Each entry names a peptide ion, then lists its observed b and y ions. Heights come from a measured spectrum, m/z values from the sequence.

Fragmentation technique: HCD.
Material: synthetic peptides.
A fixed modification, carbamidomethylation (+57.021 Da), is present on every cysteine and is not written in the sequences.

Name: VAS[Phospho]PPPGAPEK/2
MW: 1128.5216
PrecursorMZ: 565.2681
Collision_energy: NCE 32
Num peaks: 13
147.113 26 y1
171.113 15 b2
276.155 2 y2
299.663 2 y6^2
338.111 18 b3
348.190 21 y7^2
373.208 23 y3
396.716 28 y8^2
444.245 3 y4
598.320 100 y6
695.372 99 y7
792.425 46 y8
959.423 5 y9

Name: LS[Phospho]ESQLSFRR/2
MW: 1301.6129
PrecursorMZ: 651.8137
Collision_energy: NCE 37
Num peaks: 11
175.119 83 y1
331.220 4 y2
339.706 4 y5^2
403.735 6 y6^2
447.251 100 y7^2
478.288 5 y3
511.773 18 y8^2
565.320 24 y4
678.405 15 y5
806.463 6 y6
893.495 12 y7

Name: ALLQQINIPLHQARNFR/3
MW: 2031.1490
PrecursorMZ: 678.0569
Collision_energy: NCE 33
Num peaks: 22
175.119 17 y1
185.128 51 b2
298.213 14 b3
322.187 3 y2
396.217 2 y6^2
426.271 5 b4
436.230 4 y3
464.747 4 y7^2
521.289 3 y8^2
554.330 4 b5
569.815 83 y9^2
626.357 21 y10^2
663.369 8 y5
683.379 83 y11^2
739.921 86 y12^2
791.427 3 y6
803.950 100 y13^2
867.979 61 y14^2
924.521 36 y15^2
928.486 3 y7
929.526 2 b16^2
1138.623 8 y9

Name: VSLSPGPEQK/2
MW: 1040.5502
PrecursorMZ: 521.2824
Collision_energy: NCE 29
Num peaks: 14
147.113 3 y1
187.108 25 b2
275.171 2 y2
300.192 5 b3
328.174 27 y6^2
371.690 5 y7^2
387.224 15 b4
428.232 1 y8^2
501.267 5 y4
558.288 10 y5
655.341 100 y6
742.373 48 y7
855.457 28 y8
942.489 24 y9

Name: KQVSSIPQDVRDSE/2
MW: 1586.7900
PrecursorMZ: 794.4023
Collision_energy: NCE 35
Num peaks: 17
257.161 13 b2
356.229 13 b3
443.261 3 b4
473.217 3 y8^2
506.221 5 y4
530.293 4 b5
605.289 73 y5
643.377 12 b6
720.316 5 y6
848.374 3 y7
945.427 100 y8
983.516 3 b9
1058.511 8 y9
1145.543 13 y10
1232.575 31 y11
1331.644 27 y12
1459.702 4 y13

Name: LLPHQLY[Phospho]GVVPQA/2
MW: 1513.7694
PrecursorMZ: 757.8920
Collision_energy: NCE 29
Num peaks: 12
218.114 6 y2
315.166 100 y3
414.235 4 y4
461.287 1 b4
501.744 2 b8^2
551.278 1 b9^2
589.346 3 b5
702.430 4 b6
945.459 5 b7
1002.481 4 b8
1101.549 24 b9
1200.618 77 b10

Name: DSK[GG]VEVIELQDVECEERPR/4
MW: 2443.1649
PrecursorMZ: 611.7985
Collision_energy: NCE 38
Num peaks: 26
175.119 22 y1
203.066 5 b2
214.640 6 y3^2
272.172 33 y2
279.161 7 y4^2
423.698 25 y6^2
428.273 15 y3
445.204 18 b3
488.219 21 y7^2
537.753 100 y8^2
544.273 18 b4
557.315 13 y4
595.267 89 y9^2
659.296 98 y10^2
673.315 25 b5
686.358 8 y5
715.838 93 y11^2
772.384 54 b6
780.360 86 y12^2
836.902 23 y13^2
846.389 10 y6
885.468 10 b7
886.436 9 y14^2
1014.510 6 b8
1074.500 7 y8
1189.527 5 y9

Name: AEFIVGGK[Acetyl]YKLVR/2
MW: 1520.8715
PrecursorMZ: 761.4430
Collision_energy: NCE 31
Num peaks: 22
175.119 8 y1
201.087 30 b2
274.187 3 y2
348.155 64 b3
387.271 5 y3
453.282 2 y7^2
461.239 17 b4
481.793 10 y8^2
515.366 5 y4
531.327 27 y9^2
560.308 2 b5
587.869 12 y10^2
661.403 18 y11^2
678.430 8 y5
725.924 2 y12^2
848.535 4 y6
905.557 17 y7
962.578 100 y8
1061.647 76 y9
1174.731 15 y10
1248.699 1 b11
1321.799 6 y11

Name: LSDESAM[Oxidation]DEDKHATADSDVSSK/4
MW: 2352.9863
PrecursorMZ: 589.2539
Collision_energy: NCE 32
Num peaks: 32
147.113 16 y1
201.123 40 b2
234.145 17 y2
316.150 4 b3
321.177 27 y3
420.245 44 y4
535.272 5 y5
559.260 23 y11^2
584.584 9 y16^3
603.262 2 b6
607.248 5 b17^3
608.263 16 y17^3
622.304 24 y6
623.307 21 y12^2
637.274 37 y18^3
680.288 24 y19^3
680.821 10 y13^2
707.624 2 b20^3
718.631 62 y20^3
737.331 25 y7
745.342 17 y14^2
747.641 100 y21^3
802.855 37 y15^2
808.368 35 y8
876.373 40 y16^2
909.416 48 y9
911.892 44 y17^2
955.408 49 y18^2
967.881 2 b18^2
980.453 29 y10
1019.929 12 y19^2
1117.512 12 y11

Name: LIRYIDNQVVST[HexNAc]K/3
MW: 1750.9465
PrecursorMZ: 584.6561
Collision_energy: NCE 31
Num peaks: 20
147.113 30 y1
227.175 10 b2
383.277 16 b3
387.729 2 b6^2
444.751 25 b7^2
508.780 60 b8^2
538.272 9 y3
546.340 10 b4
558.314 27 b9^2
607.848 3 b10^2
637.340 41 y4
651.364 3 b11^2
659.424 27 b5
736.409 29 y5
774.451 100 b6
888.494 34 b7
1016.552 66 b8
1115.621 42 b9
1214.689 47 b10
1301.721 17 b11

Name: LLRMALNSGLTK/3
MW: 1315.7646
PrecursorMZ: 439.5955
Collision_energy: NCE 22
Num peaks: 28
147.113 7 y1
227.175 6 b2
248.160 11 y2
253.153 8 y5^2
257.662 3 b4^2
293.181 21 b5^2
310.174 12 y6^2
349.723 16 b6^2
361.245 6 y3
366.716 7 y7^2
383.277 6 b3
402.235 1 y8^2
406.744 16 b7^2
418.266 34 y4
450.260 8 b8^2
478.771 1 b9^2
505.298 67 y5
514.317 4 b4
545.805 47 y10^2
585.354 95 b5
585.837 2 b11^2
602.348 69 y11^2
619.341 100 y6
698.438 38 b6
732.425 10 y7
803.462 2 y8
812.481 10 b7
956.535 2 b9